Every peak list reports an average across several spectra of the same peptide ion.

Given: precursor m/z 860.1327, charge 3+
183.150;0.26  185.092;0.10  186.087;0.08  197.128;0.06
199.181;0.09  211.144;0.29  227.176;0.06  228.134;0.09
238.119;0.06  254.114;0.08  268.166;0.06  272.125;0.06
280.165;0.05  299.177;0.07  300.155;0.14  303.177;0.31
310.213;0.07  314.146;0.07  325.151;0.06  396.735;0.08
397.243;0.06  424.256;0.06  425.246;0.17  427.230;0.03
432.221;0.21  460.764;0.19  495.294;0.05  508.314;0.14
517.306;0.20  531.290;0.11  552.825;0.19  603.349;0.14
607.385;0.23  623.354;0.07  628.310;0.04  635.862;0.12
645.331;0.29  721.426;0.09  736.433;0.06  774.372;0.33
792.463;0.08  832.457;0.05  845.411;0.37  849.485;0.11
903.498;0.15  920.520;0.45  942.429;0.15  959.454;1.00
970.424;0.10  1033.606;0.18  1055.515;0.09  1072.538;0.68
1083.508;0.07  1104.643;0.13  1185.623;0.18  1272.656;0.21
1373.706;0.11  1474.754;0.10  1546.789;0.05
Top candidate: PLSPLVNAGAIATTSLINAENVEQR [confident]
Matched intensity: 78%
Taxon: Escherichia coli
Assigned peaks:
959.454  y8
1072.538  y9
920.520  b10
845.411  y7
774.372  y6
303.177  y2
645.331  y5
211.144  b2
183.150  a2
607.385  b6
1272.656  y11
432.221  y3
1185.623  y10
1033.606  b11
942.429  y8-17
903.498  b10-17
508.314  b5
1104.643  b12
531.290  y4
1373.706  y12
849.485  b9
185.092  internal-SP
1474.754  y13
1055.515  y9-17
721.426  b7
199.181  internal-LI-28
228.134  internal-IN
186.087  internal-NA
792.463  b8
310.213  internal-PLV
314.146  internal-NAGA
299.177  internal-INA
227.176  internal-LI
397.243  internal-SPLV
424.256  internal-PLVN
280.165  b3-18
495.294  internal-PLVNA
832.457  b9-17
628.310  y5-17

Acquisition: The sample comes from Escherichia coli. The data were collected using HCD fragmentation.